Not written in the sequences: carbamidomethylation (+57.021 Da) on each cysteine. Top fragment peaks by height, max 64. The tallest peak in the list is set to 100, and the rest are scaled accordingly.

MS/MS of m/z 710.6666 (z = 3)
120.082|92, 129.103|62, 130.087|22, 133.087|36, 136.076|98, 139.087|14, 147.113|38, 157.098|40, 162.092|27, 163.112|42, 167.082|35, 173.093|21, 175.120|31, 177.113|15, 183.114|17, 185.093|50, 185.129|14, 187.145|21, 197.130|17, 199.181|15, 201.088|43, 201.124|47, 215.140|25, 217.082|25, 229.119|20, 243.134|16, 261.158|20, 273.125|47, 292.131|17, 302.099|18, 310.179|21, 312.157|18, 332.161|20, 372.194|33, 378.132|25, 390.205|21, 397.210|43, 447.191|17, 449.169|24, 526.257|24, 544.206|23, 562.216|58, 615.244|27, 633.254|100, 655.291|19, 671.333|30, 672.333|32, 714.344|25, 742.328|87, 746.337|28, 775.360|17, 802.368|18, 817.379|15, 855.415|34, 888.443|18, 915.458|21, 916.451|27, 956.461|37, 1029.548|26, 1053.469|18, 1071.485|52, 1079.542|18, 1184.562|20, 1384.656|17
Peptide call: (ac)-AAFDDAIAELDTLSEESYK
Confidence: good
Competing matches: nothing close
Mods: acetylation on the N-terminus
Molecular formula: C93H140N20O37
Theoretical neutral mass: 2128.9688 Da
Error: +4.3 ppm
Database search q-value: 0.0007
Species: Homo sapiens
Order not fixed by the main ion series: A1-A2
Annotated peaks: immonium F (120.082); y1-H2O (129.103); y1-NH3 (130.087); immonium Y (136.076); y1 (147.113); a2 (157.098); b2-H2O (167.082); int(AE-CO) (173.093); int(LS-H2O) (183.114); b2 (185.093); int(AI) (185.129); int(TL-CO) (187.145); int(TL-H2O) (197.130); int(AE) (201.088); int(LS) (201.124); int(TL) (215.140); int(DT) (217.082); int(LD) (229.119); int(EL) (243.134); int(DDA) (302.099); y2 (310.179); b3 (332.161); int(FDD) (378.132); y3 (397.210); b4 (447.191); int(AFDD) (449.169); y4 (526.257); b5-H2O (544.206); b5 (562.216); b6-H2O (615.244); b6 (633.254); y5 (655.291); y6 (742.328); b7 (746.337); b8 (817.379); y7 (855.415); y8 (956.461); y9-H2O (1053.469); y9 (1071.485); y10 (1184.562); y12 (1384.656)

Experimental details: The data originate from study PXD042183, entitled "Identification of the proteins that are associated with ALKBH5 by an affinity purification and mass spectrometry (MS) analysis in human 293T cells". The sample was obtained from Homo sapiens. The sample: strain: HEK293T; material: nuclear extract; genotype: overexpression of HA-tagged ALKBH5; treatment: anti-HA affinity purification (bait HA-ALKBH5); medium: DMEM with 10% fetal bovine serum; extract: anti-HA immunoprecipitate, in-gel. Peptides were produced with trypsin as the protease. Spectra from Q Exactive, fragmentation method HCD.